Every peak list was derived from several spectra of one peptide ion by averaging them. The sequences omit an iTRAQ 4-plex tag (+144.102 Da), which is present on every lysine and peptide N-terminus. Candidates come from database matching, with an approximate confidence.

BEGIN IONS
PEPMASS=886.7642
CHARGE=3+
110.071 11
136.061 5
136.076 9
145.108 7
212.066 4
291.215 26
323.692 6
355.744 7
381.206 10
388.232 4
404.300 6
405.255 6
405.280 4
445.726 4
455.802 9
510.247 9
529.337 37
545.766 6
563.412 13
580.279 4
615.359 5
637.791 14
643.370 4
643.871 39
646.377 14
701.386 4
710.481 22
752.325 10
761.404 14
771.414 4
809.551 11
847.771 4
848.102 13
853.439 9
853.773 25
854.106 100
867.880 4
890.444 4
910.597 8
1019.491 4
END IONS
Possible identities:
- KNDDEEAS[Phospho]DGGDFTVFKK - 99%
Formula: C101[13C]12H177N26[15N]4O41P
Share of listed intensity explained: 79%
Bonds covered: 14 of 17
Residues whose order the peaks leave open: K1-D3, G11-D12
What each peak is: whole tag 145.108 | y1+ 291.215 | b3++ 323.692 | y3++ 355.744 | b4++ 381.206 | y4++ 405.280 | b5++ 445.726 | y5++ 455.802 | b6++ 510.247 | y6++ 529.337 | b7++ 545.766 | y2+ 563.412 | b8-H3PO4++ 580.279 | y8++ 615.359 | b9-H3PO4++ 637.791 | y9++ 643.871 | b3+ 646.377 | y10++ 701.386 | y3+ 710.481 | b12-H3PO4++ 752.325 | b4+ 761.404 | y12-H3PO4++ 771.414 | y4+ 809.551 | parent-H3PO4+++ 854.106 | b5+ 890.444 | y5+ 910.597 | b6+ 1019.491

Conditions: Species: Plasmodium falciparum. For these spectra the fragmentation method was HCD.